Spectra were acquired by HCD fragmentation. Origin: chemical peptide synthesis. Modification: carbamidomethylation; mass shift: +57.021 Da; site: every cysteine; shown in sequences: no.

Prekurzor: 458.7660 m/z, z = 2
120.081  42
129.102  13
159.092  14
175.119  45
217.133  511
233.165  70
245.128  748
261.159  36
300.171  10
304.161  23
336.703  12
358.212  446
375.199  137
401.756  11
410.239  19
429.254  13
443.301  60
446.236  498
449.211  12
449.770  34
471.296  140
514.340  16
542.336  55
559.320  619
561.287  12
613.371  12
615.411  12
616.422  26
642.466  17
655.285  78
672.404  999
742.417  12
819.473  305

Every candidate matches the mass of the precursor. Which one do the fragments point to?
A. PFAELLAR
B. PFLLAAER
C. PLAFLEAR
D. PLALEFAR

Candidate B: PFLLAAER. b and y ions matched to peaks: 7 for A, 15 for B, 7 for C and 4 for D.

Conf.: almost certain
Annotation:
120.08  immonium F
175.12  y1
217.13  a2
233.17  internal FL-CO
245.13  b2
261.16  internal FL
304.16  y2
336.70  y6 2+
358.21  b3
375.20  y3
410.24  y7 2+
443.30  a4
446.24  y4
471.30  b4
514.34  a5
542.34  b5
559.32  y5
613.37  b6
672.40  y6
742.42  b7
819.47  y7